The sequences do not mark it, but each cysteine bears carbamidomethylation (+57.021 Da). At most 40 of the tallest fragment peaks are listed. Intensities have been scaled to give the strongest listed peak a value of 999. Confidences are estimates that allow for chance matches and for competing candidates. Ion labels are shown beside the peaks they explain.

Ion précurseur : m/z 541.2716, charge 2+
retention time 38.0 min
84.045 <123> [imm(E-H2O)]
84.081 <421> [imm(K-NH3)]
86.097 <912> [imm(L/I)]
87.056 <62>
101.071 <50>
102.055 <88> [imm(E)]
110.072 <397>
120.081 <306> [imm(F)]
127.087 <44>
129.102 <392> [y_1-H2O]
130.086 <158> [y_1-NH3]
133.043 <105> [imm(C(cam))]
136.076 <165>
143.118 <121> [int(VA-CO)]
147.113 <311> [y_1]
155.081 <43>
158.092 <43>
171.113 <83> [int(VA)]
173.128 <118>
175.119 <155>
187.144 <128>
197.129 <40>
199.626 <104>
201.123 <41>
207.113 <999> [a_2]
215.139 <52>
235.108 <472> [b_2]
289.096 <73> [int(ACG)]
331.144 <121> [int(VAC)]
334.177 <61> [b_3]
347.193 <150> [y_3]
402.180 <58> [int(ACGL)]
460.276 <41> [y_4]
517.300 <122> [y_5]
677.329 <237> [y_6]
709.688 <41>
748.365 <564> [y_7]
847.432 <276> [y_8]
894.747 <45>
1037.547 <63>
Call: SFVACGLAEK
P(correct): 0.99
Not ruled out: nothing close
Mods: only the fixed ones; Formula: C47H76N12O15S; Calculated monoisotopic mass: 1080.5274 Da; Mass error: +1.2 ppm; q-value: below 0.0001; Observed mass: 1080.529 Da; Order not fixed by the main ion series: S1-F2, A8-E9

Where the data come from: Organism of origin: Schistosoma mansoni. Experimental condition: material: esophageal fragment; time: adult, 45 days after mouse infection. The proteins had been digested by trypsin.